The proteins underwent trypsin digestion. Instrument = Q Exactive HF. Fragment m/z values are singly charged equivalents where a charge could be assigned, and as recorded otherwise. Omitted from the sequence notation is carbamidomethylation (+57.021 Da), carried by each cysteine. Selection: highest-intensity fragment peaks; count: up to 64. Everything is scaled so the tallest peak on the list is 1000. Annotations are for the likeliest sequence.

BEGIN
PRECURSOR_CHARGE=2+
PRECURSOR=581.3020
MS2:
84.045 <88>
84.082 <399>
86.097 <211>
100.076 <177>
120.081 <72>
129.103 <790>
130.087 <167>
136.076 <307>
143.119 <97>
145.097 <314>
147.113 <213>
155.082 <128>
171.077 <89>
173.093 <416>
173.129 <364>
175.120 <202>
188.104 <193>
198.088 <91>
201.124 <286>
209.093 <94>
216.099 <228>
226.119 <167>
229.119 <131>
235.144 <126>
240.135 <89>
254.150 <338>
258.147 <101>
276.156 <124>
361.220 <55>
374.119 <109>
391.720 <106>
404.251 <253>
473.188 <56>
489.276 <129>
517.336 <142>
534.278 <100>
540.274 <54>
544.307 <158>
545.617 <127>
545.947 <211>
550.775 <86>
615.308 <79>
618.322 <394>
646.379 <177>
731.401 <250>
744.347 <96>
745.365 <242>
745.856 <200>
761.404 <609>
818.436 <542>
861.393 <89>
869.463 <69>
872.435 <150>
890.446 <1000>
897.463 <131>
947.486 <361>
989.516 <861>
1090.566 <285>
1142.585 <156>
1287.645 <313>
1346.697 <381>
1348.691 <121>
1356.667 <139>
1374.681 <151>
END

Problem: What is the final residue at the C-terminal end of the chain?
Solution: Lysine, i.e. K.

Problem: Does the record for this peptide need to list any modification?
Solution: No.

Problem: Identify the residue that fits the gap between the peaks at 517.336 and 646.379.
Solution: The separation is 129.043, consistent with glutamate (E) at residue mass 129.043.

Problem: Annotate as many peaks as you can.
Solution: 147.113 y1 +K | 276.156 y2 +E | 404.251 y3 +K | 517.336 y4 +L | 646.379 y5 +E | 761.404 y6 +D | 890.446 y7 +E | 989.516 y8 +V | 1090.566 y9 +T | 173.093 b2 +AT | 129.103 y1-H2O | 130.087 y1-NH3 | 258.147 y2-H2O | 872.435 y7-H2O | 155.082 b2-H2O | 254.150 b3-H2O | 145.097 a2 | 374.119 int. EDE | 473.188 int. VEDE | 84.045 imm. E-H2O | 84.082 imm. K-NH3 | 86.097 imm. L/I

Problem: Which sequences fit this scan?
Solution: ATVEDELKEK
Probability correct: 0.99

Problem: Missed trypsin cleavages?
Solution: Yes, 1: after K8.